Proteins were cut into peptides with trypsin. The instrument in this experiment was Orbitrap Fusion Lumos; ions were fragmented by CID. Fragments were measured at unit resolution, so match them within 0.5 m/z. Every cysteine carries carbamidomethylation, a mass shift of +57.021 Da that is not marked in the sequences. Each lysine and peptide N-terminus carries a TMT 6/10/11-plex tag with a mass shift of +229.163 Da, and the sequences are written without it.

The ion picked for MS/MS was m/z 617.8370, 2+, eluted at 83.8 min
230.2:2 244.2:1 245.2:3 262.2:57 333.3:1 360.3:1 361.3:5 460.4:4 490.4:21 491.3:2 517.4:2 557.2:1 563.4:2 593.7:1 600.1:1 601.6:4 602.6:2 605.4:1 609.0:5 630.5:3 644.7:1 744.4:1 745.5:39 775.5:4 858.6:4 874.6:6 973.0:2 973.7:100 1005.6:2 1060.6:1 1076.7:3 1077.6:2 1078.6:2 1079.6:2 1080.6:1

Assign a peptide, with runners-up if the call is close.
MVGLDIDSR
Estimated probability: 0.99

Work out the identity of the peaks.
245.2 is y2-NH3, 262.2 is y2, 333.3 is a1, 361.3 is b1, 460.4 is b2, 490.4 is y4, 491.3 is y4 isotope, 517.4 is b3, 609.0 is parent-H2O^2+, 630.5 is b4, 745.5 is b5, 775.5 is y7, 858.6 is b6, 874.6 is y8, 973.7 is b7, 1060.6 is b8

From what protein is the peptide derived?
7SK snRNA methylphosphate capping enzyme (MEPCE, Q7L2J0), residues 470 to 478.

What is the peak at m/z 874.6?
m/z 874.6 represents y8, namely the last 8 residues (VGLDIDSR), charge 1+.

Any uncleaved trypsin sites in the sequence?
The peptide contains none.